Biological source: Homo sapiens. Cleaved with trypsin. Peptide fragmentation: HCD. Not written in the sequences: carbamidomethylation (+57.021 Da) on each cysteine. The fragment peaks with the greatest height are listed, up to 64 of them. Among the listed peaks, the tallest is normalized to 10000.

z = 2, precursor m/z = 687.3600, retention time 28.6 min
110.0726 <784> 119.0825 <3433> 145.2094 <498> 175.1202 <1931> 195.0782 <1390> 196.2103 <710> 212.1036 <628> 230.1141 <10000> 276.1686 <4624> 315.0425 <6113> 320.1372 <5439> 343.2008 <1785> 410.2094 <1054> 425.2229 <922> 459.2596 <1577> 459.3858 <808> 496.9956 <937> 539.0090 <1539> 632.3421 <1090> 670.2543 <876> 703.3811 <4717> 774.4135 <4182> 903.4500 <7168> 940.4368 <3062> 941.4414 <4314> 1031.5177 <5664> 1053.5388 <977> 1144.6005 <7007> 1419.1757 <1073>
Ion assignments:
175.1202: y1
212.1036: b2-18
230.1141: b2
276.1686: y2
343.2008: b3
632.3421: y5
703.3811: y6
774.4135: y7
903.4500: y8
1031.5177: y9
1144.6005: y10
Call: TQLQEAALQDTR
Probability correct: 99%
PTMs: none | Mass error: +7.8 ppm | Explained intensity: 58% | Bond coverage: 8 of 11 | Source protein: Coiled-coil domain-containing protein 57 (CCDC57, Q2TAC2) | Position in protein: 29-40 | Taxon: Homo sapiens | Measured neutral mass: 1372.705 Da | Residues whose order the peaks leave open: T1-Q2, L8-D10